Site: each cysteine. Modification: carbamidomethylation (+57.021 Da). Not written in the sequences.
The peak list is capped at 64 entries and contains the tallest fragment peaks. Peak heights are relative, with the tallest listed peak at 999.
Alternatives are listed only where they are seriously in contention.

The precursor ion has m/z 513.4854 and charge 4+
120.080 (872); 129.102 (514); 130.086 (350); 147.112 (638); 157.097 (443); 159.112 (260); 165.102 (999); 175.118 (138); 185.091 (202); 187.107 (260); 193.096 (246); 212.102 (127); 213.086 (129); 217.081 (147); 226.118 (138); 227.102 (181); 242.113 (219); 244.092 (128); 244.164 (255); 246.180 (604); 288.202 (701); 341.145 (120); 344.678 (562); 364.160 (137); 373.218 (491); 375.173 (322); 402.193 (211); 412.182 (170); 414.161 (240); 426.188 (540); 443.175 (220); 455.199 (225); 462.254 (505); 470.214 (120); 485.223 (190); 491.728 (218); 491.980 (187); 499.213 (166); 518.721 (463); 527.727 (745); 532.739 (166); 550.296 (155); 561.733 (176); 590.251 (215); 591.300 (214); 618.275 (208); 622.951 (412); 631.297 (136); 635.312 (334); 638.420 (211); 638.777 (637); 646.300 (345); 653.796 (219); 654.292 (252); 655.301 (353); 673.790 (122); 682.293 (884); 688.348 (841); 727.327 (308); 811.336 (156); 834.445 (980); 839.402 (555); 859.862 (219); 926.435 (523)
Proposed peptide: SPDQAVFALSPPDPESEVK and a calcium ion in place of two protons (+37.947 Da), position not fixed by the fragments
Confidence: fairly confident
Source protein: Uncharacterized protein (NVIE_028080, A0A060HKP0); Protein's organism: Nitrososphaera viennensis
Ions assigned:
Imm-F	120.080
y1-H2O	129.102
y1-NH3	130.086
y1	147.112
a2	157.097
b2	185.091
y2	246.180
int(PDQ)	341.145
y6++	344.678
int(PDQA)	412.182
int(PESE)	443.175
y4	462.254
y18++++	491.728
y18++++ iso1	491.980
b5	499.213
y10++	561.733
y5	591.300
y11++	618.275
y12++	653.796
y12++ iso1	654.292
y6	688.348
y13++	727.327

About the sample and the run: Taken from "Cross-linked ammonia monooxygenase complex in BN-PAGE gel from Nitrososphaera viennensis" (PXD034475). The biological source of the sample is Nitrososphaera viennensis EN76. The digestion used trypsin. Instrument: Q Exactive HF (fragmentation by HCD).